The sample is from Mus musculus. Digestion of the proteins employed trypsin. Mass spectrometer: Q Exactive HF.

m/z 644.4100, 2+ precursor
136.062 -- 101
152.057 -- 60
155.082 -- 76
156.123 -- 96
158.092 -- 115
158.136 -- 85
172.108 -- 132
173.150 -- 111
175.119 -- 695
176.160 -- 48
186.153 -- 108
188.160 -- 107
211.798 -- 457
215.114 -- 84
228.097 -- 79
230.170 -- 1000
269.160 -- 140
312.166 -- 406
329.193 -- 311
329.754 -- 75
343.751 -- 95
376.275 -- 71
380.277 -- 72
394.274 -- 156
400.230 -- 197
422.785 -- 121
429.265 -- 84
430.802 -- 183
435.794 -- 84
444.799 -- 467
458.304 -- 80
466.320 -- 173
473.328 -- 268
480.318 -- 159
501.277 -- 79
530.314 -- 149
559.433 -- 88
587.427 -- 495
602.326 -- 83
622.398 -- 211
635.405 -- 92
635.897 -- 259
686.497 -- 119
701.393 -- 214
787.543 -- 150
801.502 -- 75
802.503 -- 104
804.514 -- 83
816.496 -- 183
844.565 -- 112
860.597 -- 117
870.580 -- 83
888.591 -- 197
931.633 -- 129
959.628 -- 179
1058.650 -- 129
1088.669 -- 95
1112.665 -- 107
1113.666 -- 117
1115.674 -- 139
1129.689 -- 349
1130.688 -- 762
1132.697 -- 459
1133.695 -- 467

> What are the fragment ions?
y1+ +R 175.12; y3+ +PG 329.19; y4+ +A 400.23; y5+ +T 501.28; y6+ +T 602.33; y7+ +V 701.39; b1+ +[TMT6plex]-K[TMT6plex] 587.43; b2+ +V 686.50; b3+ +T 787.54; b4+ +T 888.59; b4++ 444.80; b5+ +A 959.63; b5++ 480.32; y1-NH3+ 158.09; y2-NH3+ 215.11; y3-NH3+ 312.17; b4-H2O+ 870.58; b4-H2O++ 435.79; a1+ 559.43; a4+ 860.60; a5+ 931.63; p-H2O++ 635.41; p-NH3++ 635.90; tag ion 230.17

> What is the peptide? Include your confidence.
[TMT6plex]-K[TMT6plex]VTTAPGR
Match probability: 99%

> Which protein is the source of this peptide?
High mobility group protein HMG-I/HMG-Y (Hmga1, P17095), residues 74 to 81 (other genes whose proteins hold it: 1).